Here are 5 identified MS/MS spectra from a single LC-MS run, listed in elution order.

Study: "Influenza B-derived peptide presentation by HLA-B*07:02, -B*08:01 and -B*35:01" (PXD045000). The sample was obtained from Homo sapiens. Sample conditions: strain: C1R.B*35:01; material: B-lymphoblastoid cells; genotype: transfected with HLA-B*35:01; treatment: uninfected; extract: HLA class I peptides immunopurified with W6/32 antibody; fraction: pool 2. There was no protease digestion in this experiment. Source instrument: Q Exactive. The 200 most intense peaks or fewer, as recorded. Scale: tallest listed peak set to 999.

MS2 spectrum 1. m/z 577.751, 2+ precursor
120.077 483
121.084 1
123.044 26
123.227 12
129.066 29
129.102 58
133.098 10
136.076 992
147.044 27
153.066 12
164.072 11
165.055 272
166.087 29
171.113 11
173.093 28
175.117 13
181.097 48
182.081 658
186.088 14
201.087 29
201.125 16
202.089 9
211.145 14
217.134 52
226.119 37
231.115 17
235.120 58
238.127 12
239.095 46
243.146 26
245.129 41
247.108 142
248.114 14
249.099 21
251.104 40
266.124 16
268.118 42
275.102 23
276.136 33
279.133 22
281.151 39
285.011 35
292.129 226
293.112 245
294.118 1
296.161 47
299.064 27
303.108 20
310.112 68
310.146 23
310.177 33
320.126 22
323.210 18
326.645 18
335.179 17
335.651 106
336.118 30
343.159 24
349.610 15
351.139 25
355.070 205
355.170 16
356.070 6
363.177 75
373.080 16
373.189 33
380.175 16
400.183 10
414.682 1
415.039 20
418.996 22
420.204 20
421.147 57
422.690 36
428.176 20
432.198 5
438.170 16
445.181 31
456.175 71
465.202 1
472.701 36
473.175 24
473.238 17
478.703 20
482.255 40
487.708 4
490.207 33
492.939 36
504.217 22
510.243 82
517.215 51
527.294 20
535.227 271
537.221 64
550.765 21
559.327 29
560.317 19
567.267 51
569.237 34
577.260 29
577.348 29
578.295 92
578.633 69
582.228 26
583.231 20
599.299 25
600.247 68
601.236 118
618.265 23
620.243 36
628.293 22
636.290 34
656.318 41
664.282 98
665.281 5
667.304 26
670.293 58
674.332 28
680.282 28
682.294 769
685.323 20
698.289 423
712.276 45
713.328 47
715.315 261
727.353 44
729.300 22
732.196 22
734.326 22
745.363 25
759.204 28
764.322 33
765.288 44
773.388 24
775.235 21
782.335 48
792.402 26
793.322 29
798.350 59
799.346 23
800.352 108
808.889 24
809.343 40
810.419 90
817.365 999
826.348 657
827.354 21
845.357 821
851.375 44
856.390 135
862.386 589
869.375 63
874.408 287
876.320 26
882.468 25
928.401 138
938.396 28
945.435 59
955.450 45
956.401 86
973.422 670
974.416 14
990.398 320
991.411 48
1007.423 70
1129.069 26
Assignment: FPQHGDYQY
Confidence in the match: 99%
Mods: none
Bonds covered: 8 of 8
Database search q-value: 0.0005
Neutral mass: 1153.487 Da
Order taken from the database: none
What each peak is: Imm-Y (136.076), y1-18 (164.072), y1 (182.081), a2 (217.134), b2 (245.129), y2-18 (292.129), y2-17 (293.112), y2-17 iso1 (294.118), GDY internal (336.118), PQH internal (363.177), b3 (373.189), QHGD internal (438.170), y3-17 (456.175), HGDY internal (473.175), b8-17^2+ (478.703), y8^2+ (504.217), b4 (510.243), PQHGD internal (535.227), b5 (567.267), p-17^2+ (569.237), b6-18 (664.282), b6-18 iso1 (665.281), b6 (682.294), PQHGDY internal (698.289), y6-17 (765.288), a7 (817.365), b7 (845.357), b8 (973.422), y8-17 (990.398), y8 (1007.423)

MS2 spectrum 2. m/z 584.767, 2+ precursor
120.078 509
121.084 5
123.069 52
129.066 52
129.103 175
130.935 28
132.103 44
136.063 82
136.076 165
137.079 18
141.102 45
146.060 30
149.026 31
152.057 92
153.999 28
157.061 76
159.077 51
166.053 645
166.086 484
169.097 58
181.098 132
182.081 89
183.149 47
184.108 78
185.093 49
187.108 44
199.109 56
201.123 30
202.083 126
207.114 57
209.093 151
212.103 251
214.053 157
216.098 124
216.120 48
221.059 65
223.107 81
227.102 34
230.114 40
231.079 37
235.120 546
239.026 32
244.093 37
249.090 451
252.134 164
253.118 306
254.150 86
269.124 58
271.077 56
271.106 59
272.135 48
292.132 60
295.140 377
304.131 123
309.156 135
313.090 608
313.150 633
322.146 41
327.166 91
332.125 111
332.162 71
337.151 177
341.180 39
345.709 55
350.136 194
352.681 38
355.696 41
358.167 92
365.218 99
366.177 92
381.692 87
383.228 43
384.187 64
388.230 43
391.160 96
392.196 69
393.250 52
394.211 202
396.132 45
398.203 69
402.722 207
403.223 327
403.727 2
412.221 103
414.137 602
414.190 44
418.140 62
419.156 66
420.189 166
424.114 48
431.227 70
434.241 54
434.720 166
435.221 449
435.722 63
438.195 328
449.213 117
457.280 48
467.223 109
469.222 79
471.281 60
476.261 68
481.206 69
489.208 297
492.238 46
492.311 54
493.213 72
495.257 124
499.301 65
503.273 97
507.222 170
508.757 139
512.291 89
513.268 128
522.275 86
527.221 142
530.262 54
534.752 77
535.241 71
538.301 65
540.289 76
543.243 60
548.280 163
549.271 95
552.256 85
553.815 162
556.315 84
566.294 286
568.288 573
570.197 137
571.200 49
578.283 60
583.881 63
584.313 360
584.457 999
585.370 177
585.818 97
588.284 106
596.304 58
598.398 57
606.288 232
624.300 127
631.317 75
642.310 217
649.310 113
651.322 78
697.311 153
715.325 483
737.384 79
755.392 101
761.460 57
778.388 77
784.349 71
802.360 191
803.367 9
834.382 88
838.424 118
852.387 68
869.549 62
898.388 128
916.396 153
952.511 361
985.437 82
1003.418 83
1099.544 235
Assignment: HPSFVM[Oxidation]SNSF
Confidence in the match: 90%
Mods: oxidation on M6
Bonds covered: 8 of 9
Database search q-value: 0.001
Neutral mass: 1167.519 Da
Order taken from the database: H1-P2
What each peak is: Imm-F (120.078), y1 (166.086), b2 (235.120), y2 (253.118), b3 (322.146), PSF internal (332.162), y3-17 (350.136), b6^2+ (358.167), PSFV internal (431.227), b4 (469.222), b9-18^2+ (493.213), b5 (568.288), b6-64 (651.322), b6-18 (697.311), b6 (715.325), b7-18 (784.349), b7 (802.360), b7 iso1 (803.367), b8-18 (898.388), b8 (916.396), b9-18 (985.437), b9 (1003.418)

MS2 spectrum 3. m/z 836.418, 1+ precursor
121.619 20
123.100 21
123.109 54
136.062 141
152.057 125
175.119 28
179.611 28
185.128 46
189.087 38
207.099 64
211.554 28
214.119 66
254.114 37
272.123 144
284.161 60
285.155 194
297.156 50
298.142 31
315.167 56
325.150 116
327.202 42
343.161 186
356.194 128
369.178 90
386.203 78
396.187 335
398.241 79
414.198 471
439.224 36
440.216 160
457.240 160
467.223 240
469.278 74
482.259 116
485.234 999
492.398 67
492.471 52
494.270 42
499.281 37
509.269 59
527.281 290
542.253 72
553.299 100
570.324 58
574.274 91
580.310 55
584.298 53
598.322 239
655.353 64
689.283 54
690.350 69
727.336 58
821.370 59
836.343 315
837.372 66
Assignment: EAAAAAIGY
Confidence in the match: 99%
Mods: none
Bonds covered: 6 of 8
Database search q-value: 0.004
Neutral mass: 835.411 Da
Order taken from the database: E1-A3
What each peak is: AI internal (185.128), AAA internal (214.119), b3 (272.123), AAAA internal (285.155), a4 (315.167), b4-18 (325.150), AAAI internal (327.202), b4 (343.161), a5 (386.203), b5-18 (396.187), b5 (414.198), a6 (457.240), b6-18 (467.223), b6 (485.234), y5 (494.270), a7 (570.324), b7-18 (580.310), b7 (598.322), b8 (655.353)

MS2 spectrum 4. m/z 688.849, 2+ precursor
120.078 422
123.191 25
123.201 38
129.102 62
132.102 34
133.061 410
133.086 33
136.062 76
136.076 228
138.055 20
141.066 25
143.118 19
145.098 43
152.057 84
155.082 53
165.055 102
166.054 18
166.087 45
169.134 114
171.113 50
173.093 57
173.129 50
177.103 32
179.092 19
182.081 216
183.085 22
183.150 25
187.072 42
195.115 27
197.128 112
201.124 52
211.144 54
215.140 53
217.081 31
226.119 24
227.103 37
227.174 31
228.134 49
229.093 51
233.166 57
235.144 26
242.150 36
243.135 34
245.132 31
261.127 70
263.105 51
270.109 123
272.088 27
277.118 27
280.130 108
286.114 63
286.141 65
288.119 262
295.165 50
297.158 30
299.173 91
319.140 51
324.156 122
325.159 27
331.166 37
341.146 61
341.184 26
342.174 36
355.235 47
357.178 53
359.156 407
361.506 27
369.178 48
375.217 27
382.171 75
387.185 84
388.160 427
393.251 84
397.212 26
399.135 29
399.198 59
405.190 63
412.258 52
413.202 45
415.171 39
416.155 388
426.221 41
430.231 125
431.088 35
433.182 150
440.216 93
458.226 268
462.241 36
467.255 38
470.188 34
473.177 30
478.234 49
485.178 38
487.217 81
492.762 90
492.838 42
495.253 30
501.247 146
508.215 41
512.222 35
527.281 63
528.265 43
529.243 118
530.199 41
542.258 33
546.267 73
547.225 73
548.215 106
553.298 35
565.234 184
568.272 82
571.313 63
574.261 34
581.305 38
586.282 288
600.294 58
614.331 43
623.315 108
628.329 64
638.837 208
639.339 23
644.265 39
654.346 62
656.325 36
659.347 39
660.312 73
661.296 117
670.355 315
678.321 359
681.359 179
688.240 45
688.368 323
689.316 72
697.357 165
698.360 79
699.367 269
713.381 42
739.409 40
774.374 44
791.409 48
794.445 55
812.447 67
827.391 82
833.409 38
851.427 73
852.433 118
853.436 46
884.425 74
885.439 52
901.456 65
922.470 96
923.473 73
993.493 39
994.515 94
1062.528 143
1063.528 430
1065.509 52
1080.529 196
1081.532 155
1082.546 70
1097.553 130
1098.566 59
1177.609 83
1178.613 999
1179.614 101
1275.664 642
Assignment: ATDAVQILGGNGFN
Confidence in the match: 99%
Mods: none
Bonds covered: 10 of 13
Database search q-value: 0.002
Neutral mass: 1375.683 Da
Order taken from the database: A1-T2, G10-G12
What each peak is: Imm-F (120.078), y1 (133.061), a2 (145.098), b2-18 (155.082), b2 (173.093), LGG internal (228.134), GGN internal (229.093), y2-17 (263.105), b3-18 (270.109), y2 (280.130), GGNG internal (286.114), DAV internal (286.141), b3 (288.119), AVQ internal (299.173), y3-18 (319.140), b4-18 (341.146), QIL internal (355.235), b4 (359.156), TDAV internal (387.185), AVQI internal (412.258), a5 (430.231), y4-18 (433.182), b5-18 (440.216), b5 (458.226), y5 (508.215), y6-17 (548.215), y6 (565.234), b6-18 (568.272), b6 (586.282), y7-17 (661.296), y7 (678.321), b7-18 (681.359), b7 (699.367), y8-17 (774.374), y8 (791.409), b8-18 (794.445), b8 (812.447), b9-17 (852.433), b9-17 iso1 (853.436), b12-17 (1080.529), b12-17 iso1 (1081.532), b12 (1097.553), b12 iso1 (1098.566)

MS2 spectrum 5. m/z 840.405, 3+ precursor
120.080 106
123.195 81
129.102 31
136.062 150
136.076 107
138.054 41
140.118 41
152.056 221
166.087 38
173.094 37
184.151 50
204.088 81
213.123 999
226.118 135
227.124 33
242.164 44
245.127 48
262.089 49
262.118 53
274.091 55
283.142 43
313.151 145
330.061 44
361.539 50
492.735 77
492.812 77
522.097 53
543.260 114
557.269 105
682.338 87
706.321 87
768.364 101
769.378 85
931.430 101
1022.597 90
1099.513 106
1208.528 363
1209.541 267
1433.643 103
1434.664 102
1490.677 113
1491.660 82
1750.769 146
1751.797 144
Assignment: YPQGPYPQGGYPQGPYPQSPFPP
Confidence in the match: 90%
Mods: none
Bonds covered: 8 of 22
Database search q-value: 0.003
Neutral mass: 2518.193 Da
Order taken from the database: Y1-P5, P7-Q8, G9-Y11, P12-Q13, P15-Y16, P17-F21
What each peak is: Imm-F (120.080), Imm-Y (136.076), y2 (213.123), PQ internal (226.118), PQ internal iso1 (227.124), PF internal (245.127), PQG internal (283.142), PQS internal (313.151), b5 (543.260), PQSPF internal (557.269), b6 (706.321), y7 (769.378), b8 (931.430), b11 (1208.528), b11 iso1 (1209.541), b13 (1433.643), b14 (1490.677), b16 (1750.769)